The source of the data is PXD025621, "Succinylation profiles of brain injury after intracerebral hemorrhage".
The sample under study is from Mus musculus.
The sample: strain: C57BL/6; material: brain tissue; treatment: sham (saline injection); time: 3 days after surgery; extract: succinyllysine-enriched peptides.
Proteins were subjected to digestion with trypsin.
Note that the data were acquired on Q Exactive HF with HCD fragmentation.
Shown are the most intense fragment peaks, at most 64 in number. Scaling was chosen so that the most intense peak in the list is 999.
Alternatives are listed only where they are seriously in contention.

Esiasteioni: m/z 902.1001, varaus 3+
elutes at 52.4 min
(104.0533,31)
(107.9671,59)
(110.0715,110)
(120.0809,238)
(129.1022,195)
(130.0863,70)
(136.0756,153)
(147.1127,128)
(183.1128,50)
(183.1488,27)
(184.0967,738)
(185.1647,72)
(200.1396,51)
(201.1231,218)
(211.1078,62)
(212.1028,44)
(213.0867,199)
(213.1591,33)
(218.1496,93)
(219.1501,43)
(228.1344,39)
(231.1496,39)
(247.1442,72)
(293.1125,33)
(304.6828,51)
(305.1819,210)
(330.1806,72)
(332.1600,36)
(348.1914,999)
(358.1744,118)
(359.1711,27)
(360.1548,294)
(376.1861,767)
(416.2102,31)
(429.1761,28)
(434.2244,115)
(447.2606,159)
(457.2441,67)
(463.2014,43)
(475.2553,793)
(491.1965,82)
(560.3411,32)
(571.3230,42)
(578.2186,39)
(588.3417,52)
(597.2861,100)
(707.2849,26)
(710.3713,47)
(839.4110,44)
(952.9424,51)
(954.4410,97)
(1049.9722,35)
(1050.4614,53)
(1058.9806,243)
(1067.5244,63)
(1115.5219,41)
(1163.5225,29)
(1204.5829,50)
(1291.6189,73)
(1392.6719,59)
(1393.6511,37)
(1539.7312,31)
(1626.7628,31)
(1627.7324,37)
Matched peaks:
m/z 147.1127: y1
m/z 218.1496: y2
m/z 305.1819: y3
m/z 434.2244: y4
m/z 597.2861: y5
m/z 710.3713: y6
m/z 839.4110: y7
m/z 954.4410: y8
m/z 1067.5244: y9
m/z 1204.5829: y10
m/z 1291.6189: y11
m/z 1392.6719: y12
m/z 1539.7312: y13
m/z 1626.7628: y14
m/z 952.9424: y16++
m/z 1058.9806: y18++
m/z 1115.5219: y19++
m/z 376.1861: b2
m/z 475.2553: b3
m/z 588.3417: b4
m/z 129.1022: y1-H2O
m/z 130.0863: y1-NH3
m/z 200.1396: y2-H2O
m/z 416.2102: y4-H2O
m/z 1049.9722: y18-H2O++
m/z 1050.4614: y18-NH3++
m/z 358.1744: b2-H2O
m/z 457.2441: b3-H2O
m/z 201.1231: a1
m/z 348.1914: a2
m/z 447.2606: a3
m/z 560.3411: a4
m/z 185.1647: int VI-CO
m/z 213.0867: int PD
m/z 213.1591: int VI
m/z 219.1501: int FV-CO
m/z 247.1442: int FV
m/z 293.1125: int YE
m/z 360.1548: int PDF
m/z 491.1965: int PDFM
m/z 104.0533: imm(M)
m/z 110.0715: imm(H)
m/z 120.0809: imm(F)
m/z 136.0756: imm(Y)
Leading candidate: K(+100.02)FVIPDFMSFTSHIDELYESAK - 0.99
Mods: succinylation on K1
Chemical formula: C125H182N26O39S
Intensity explained: 81%
Bond coverage: 18 of 21
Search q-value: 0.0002
Protein match: Glutaminase kidney isoform, mitochondrial (Gls, D3Z7P3)
Protein's organism: Mus musculus
Precursor neutral mass: 2703.278 Da
Order not shown by the fragments: K1-F2, P5-D6, F7-M8